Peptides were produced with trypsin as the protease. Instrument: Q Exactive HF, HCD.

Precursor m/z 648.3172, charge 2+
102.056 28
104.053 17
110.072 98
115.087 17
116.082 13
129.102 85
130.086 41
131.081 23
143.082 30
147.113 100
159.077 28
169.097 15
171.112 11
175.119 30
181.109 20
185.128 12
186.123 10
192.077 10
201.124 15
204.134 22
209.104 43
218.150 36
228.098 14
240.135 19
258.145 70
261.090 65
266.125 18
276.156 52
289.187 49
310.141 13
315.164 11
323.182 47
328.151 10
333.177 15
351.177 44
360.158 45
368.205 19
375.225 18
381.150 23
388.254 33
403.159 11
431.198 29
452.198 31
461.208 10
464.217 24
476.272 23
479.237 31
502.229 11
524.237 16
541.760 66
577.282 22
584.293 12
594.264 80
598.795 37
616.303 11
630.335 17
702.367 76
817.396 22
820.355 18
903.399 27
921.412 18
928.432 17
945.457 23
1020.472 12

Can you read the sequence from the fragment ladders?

At charge 2+, a precursor m/z of 648.3172 gives a neutral mass of 1294.620 Da.

Stepping through the y ions from the C-terminus, beginning from water plus a proton (19.018):
y1 147.113: +128.095 = K
y2 276.156: +129.043 = E
y3 375.225: +99.069 = V
y4 476.272: +101.047 = T
y6 702.367: +226.095 = a gap that could be E + P
y7 817.396: +115.029 = D
y8 945.457: +128.061 = Q
What is left from the last y ion to MH+: 350.17 = a gap, not read here

Starting from a proton (1.007), the b series reads from the N-terminus:
b2 143.082: +142.075 = perhaps A + A
b4 351.177: +208.095 = a gap that could be A + H
b5 479.237: +128.060 = Q
b6 594.264: +115.027 = D
b8 820.355: +226.091 = a gap that could be E + P
b9 921.412: +101.057 = T
b10 1020.472: +99.060 = V
From the last b ion to the whole peptide (MH+ - H2O): 257.14 = a gap that could be E + K, or R + T

Sequence with mass gaps: [142.075 Da][208.095 Da]QD[226.091 Da]TVEK.

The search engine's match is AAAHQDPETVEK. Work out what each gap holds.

142.075 = AA (calculated 142.074)
208.095 = AH (calculated 208.096)
226.091 = PE (calculated 226.095)
Its calculated mass is 1294.615 Da, and the precursor gives 1294.620.

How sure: near certain
Assignments: 102.056 (imm(E)); 110.072 (imm(H)); 115.087 (a2); 129.102 (y1-H2O); 130.086 (y1-NH3); 143.082 (b2); 147.113 (y1); 181.109 (int(AH-CO)); 186.123 (a3); 201.124 (int(TV)); 209.104 (int(AH)); 258.145 (y2-H2O); 266.125 (int(HQ)); 276.156 (y2); 310.141 (int(PET-H2O)); 323.182 (a4); 328.151 (int(PET)); 351.177 (b4); 375.225 (y3); 381.150 (int(HQD)); 452.198 (b9-H2O²⁺); 461.208 (b9²⁺); 476.272 (y4); 479.237 (b5); 502.229 (b10-NH3²⁺); 541.760 (y9²⁺); 577.282 (y10²⁺); 594.264 (b6); 702.367 (y6); 817.396 (y7); 820.355 (b8); 903.399 (b9-H2O); 921.412 (b9); 928.432 (y8-NH3); 945.457 (y8); 1020.472 (b10)